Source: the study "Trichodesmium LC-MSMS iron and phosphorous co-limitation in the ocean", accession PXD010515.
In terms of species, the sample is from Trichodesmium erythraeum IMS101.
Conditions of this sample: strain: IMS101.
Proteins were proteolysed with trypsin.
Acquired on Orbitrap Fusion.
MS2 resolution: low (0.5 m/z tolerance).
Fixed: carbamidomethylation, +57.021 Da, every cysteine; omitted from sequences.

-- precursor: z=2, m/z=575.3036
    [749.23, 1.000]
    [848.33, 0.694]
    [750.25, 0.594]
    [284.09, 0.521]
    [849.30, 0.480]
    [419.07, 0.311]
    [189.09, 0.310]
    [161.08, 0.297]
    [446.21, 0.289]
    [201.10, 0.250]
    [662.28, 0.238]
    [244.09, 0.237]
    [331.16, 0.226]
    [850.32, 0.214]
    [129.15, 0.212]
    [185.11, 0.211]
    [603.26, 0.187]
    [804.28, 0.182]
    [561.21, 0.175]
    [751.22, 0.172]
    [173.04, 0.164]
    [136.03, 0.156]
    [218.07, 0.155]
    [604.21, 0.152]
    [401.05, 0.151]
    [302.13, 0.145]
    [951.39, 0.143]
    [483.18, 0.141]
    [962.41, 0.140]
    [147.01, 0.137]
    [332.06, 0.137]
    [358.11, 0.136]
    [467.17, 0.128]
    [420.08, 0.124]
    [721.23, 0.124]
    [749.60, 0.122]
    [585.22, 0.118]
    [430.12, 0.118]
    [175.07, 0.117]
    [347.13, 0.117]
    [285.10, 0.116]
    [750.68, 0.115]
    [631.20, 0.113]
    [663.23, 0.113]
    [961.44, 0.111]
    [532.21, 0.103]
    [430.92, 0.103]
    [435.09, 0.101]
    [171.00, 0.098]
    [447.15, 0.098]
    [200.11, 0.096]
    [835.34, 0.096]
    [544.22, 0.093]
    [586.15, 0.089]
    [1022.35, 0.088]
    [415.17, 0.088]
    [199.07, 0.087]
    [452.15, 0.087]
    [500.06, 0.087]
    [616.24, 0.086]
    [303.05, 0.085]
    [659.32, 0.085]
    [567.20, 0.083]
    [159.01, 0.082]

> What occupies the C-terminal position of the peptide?
K, lysine.

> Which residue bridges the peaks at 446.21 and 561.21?
With a residue mass of 115.03, aspartate (D) matches the gap of 115.00.

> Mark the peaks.
m/z 147.01: y(1) +K
m/z 218.07: y(2) +A
m/z 331.16: y(3) +L
m/z 446.21: y(4) +D
m/z 561.21: y(5) +D
m/z 662.28: y(6) +T
m/z 749.23: y(7) +S
m/z 848.33: y(8) +V
m/z 961.44: y(9) +I
m/z 189.09: b(2) +TS
m/z 302.13: b(3) +I
m/z 401.05: b(4) +V
m/z 200.11: y(2)-H2O
m/z 201.10: y(2)-NH3
m/z 544.22: y(5)-NH3
m/z 171.00: b(2)-H2O
m/z 284.09: b(3)-H2O
m/z 161.08: a(2)
m/z 447.15: y(4) M+1
m/z 663.23: y(6) M+1
m/z 849.30: y(8) M+1

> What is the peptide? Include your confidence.
TSIVSTDDLAK (99%)

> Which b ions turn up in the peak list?
b2, b3 and b4.

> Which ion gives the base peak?
For m/z 749.23, the assignment is y(7): the last 7 residues (STDDLAK), charge 1+.

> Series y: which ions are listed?
y1, y2, y3, y4, y5, y6, y7, y8 and y9.

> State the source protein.
NmrA-like (Tery_3563, Q10YM7), residues 170 to 180.